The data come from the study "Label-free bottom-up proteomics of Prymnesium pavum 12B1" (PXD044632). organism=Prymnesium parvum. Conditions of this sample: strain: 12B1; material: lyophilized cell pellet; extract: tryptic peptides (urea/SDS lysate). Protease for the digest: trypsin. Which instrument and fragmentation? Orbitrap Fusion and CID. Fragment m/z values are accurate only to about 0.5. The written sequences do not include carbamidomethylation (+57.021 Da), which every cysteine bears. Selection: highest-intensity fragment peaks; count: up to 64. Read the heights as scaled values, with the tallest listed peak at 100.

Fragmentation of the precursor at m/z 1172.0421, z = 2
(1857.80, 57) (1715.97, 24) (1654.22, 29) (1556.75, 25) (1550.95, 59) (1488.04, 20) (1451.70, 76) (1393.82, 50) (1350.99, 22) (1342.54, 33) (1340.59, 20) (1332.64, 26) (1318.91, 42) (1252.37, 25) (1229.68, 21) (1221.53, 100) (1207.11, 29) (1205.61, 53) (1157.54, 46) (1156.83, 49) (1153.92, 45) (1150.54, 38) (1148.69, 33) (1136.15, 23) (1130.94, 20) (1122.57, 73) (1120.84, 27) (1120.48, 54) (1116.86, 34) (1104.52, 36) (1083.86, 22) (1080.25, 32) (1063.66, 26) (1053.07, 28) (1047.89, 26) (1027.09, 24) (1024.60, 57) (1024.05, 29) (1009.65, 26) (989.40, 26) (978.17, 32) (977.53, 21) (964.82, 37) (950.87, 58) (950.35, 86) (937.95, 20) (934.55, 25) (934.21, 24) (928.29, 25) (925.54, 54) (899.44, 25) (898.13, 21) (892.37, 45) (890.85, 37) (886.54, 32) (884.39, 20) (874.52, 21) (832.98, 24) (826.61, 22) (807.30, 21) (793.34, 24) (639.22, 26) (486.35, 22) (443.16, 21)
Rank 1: VGEAECFVTETGLNTM(ox)IGEAAK
Match confidence: 90%
PTMs: oxidation on M16; Chemical formula: C98H159N25O37S2; Error: -3.1 ppm; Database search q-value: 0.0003; Protein match: Plasma membrane ATPase (AB1Y20_014485, A0AB34IDV0); Protein positions: 192-213; Precursor neutral mass: 2342.070 Da; Residues whose order the peaks leave open: V1-E5, C6-F7, T9-E10, N14-K22
Annotation:
mz,ion
950.35,y(9)
1063.66,y(10) +L
1120.48,y(11) +G
1221.53,y(12) +T
1451.70,y(14) +TE
1550.95,y(15) +V
1857.80,y(17) +CF
486.35,b(5)
793.34,b(7) +CF
892.37,b(8) +V
1393.82,b(13)
1332.64,y(13)-18
874.52,b(8)-18
1104.52,b(10)-18
1122.57,b(10) or y(21)(2+)